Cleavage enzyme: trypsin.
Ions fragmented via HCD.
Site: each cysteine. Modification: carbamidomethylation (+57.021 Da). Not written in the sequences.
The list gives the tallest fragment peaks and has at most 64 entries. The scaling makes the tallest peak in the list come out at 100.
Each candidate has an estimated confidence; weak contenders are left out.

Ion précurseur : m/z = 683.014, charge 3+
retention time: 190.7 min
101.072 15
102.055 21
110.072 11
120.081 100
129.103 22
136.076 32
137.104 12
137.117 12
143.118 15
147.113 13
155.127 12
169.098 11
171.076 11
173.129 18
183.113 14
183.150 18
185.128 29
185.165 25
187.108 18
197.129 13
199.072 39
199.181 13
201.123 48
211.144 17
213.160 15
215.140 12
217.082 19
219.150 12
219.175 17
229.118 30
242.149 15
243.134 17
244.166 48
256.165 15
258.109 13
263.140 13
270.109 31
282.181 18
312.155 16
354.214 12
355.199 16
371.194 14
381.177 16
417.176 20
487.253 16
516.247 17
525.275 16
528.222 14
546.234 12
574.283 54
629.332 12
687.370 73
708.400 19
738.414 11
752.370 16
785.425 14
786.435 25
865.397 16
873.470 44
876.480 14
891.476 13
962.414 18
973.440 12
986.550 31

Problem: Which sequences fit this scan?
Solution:
- ESLSQ(+0.98)PGDFVLSVLSDQPK	confident

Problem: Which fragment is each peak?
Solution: 101.072 Imm-Q, 102.055 a1, 120.081 Imm-F, 129.103 y1-H2O, 147.113 y1, 169.098 int. SV-H2O, 173.129 int. SL-CO, 183.113 int. SL-H2O, 185.165 int. VL-CO, 187.108 int. SV, 199.072 b2-H2O, 201.123 int. SL, 213.160 int. VL, 217.082 b2, 244.166 y2, 270.109 int. PGD, 312.155 b3-H2O, 354.214 y3-H2O, 355.199 y3-NH3, 417.176 int. PGDF, 487.253 y4, 516.247 int. PGDFV, 546.234 b5, 574.283 y5, 629.332 int. PGDFVL, 687.370 y6, 786.435 y7, 873.470 y8, 962.414 b9, 986.550 y9

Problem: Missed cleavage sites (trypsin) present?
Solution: The peptide contains none.